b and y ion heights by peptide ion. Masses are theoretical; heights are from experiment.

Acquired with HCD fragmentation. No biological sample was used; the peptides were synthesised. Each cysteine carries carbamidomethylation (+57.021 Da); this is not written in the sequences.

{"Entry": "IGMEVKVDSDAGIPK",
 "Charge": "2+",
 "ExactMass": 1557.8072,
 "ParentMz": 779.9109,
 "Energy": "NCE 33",
 "peaks": [[147.11,0.11,"y(1)"],[171.11,0.03,"b(2)"],[244.17,1.00,"y(2)"],[302.15,0.03,"b(3)"],[357.25,0.01,"y(3)"],[414.27,0.01,"y(4)"],[431.20,0.12,"b(4)"],[485.31,0.08,"y(5)"],[515.28,0.01,"y(10)++"],[530.26,0.07,"b(5)"],[537.76,0.01,"b(10)++"],[564.82,0.02,"y(11)++"],[629.34,0.01,"y(12)++"],[658.36,0.05,"b(6)"],[687.37,0.03,"y(7)"],[694.86,0.02,"y(13)++"],[723.37,0.06,"y(14)++"],[757.43,0.08,"b(7)"],[802.39,0.06,"y(8)"],[872.45,0.04,"b(8)"],[901.46,0.13,"y(9)"],[1029.56,0.11,"y(10)"],[1074.51,0.05,"b(10)"],[1128.63,0.05,"y(11)"],[1145.55,0.04,"b(11)"],[1202.57,0.14,"b(12)"],[1315.66,0.13,"b(13)"]]}

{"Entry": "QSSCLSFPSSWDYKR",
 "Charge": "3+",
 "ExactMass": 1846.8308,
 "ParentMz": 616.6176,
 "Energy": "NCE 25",
 "peaks": [[175.12,0.02,"y(1)"],[216.10,0.06,"b(2)"],[233.64,0.01,"y(3)++"],[303.13,0.07,"b(3)"],[384.20,0.01,"y(5)++"],[427.71,0.02,"y(6)++"],[466.28,0.04,"y(3)"],[471.23,0.03,"y(7)++"],[519.75,1.00,"y(8)++"],[581.30,0.06,"y(4)"],[593.29,0.40,"y(9)++"],[636.80,0.79,"y(10)++"],[693.35,0.35,"y(11)++"],[767.38,0.08,"y(5)"],[773.36,0.10,"y(12)++"],[810.35,0.01,"b(7)"],[816.88,0.22,"y(13)++"],[854.42,0.08,"y(6)"],[860.39,0.14,"y(14)++"],[941.45,0.10,"y(7)"],[1038.50,0.29,"y(8)"],[1272.60,0.01,"y(10)"]]}

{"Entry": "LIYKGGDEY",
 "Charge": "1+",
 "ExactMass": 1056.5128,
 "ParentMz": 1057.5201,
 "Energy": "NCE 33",
 "peaks": [[227.18,0.62,"b(2)"],[390.24,0.14,"b(3)"],[518.33,0.05,"b(4)"],[540.19,0.06,"y(5)"],[575.36,0.19,"b(5)"],[632.38,0.14,"b(6)"],[668.29,1.00,"y(6)"],[747.40,0.22,"b(7)"],[831.35,0.77,"y(7)"],[876.45,0.10,"b(8)"],[944.44,0.06,"y(8)"]]}

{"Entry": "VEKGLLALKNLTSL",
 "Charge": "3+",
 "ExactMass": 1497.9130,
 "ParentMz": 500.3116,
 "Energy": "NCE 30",
 "peaks": [[132.10,0.84,"y(1)"],[219.13,1.00,"y(2)"],[229.12,0.20,"b(2)"],[320.18,0.04,"y(3)"],[320.71,0.04,"b(6)++"],[356.22,0.09,"b(7)++"],[357.21,0.04,"b(3)"],[414.23,0.06,"b(4)"],[476.81,0.02,"b(9)++"],[527.32,0.20,"b(5)"],[533.83,0.11,"b(10)++"],[547.31,0.01,"y(5)"],[590.38,0.09,"b(11)++"],[635.91,0.03,"y(12)++"],[640.40,0.22,"b(6)"],[640.90,0.06,"b(12)++"],[675.40,0.20,"y(6)"],[684.42,0.09,"b(13)++"],[700.43,0.01,"y(13)++"],[711.44,0.24,"b(7)"],[788.49,0.09,"y(7)"],[824.52,0.17,"b(8)"],[859.52,0.05,"y(8)"],[952.62,0.04,"b(9)"],[1066.66,0.01,"b(10)"]]}

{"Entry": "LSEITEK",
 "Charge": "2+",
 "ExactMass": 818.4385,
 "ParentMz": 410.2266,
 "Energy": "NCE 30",
 "peaks": [[147.11,0.16,"y(1)"],[201.12,0.17,"b(2)"],[276.16,0.17,"y(2)"],[330.17,0.06,"b(3)"],[377.20,0.38,"y(3)"],[490.29,0.21,"y(4)"],[619.33,0.37,"y(5)"],[706.36,1.00,"y(6)"]]}

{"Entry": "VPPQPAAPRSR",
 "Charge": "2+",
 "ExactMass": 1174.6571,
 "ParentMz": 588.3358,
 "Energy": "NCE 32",
 "peaks": [[175.12,0.03,"y(1)"],[197.13,0.12,"b(2)"],[377.72,0.04,"y(7)++"],[422.24,0.05,"b(4)"],[441.75,0.03,"y(8)++"],[490.28,0.25,"y(9)++"],[515.30,0.02,"y(4)"],[538.80,1.00,"y(10)++"],[586.34,0.01,"y(5)"],[754.43,0.20,"y(7)"],[882.49,0.03,"y(8)"],[979.54,0.31,"y(9)"]]}

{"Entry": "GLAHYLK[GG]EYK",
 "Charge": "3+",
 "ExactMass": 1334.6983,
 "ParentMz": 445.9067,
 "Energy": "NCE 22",
 "peaks": [[147.11,0.04,"y(1)"],[171.11,0.08,"b(2)"],[310.18,0.08,"y(2)"],[341.18,0.02,"y(4)++"],[379.21,0.01,"b(4)"],[439.22,0.04,"y(3)"],[449.25,0.04,"b(7)++"],[479.26,0.01,"y(6)++"],[513.77,0.04,"b(8)++"],[542.27,0.02,"b(5)"],[547.79,0.07,"y(7)++"],[583.30,1.00,"y(8)++"],[595.30,0.01,"b(9)++"],[639.85,0.09,"y(9)++"],[655.36,0.04,"b(6)"],[681.36,0.06,"y(4)"],[794.44,0.02,"y(5)"],[957.50,0.07,"y(6)"]]}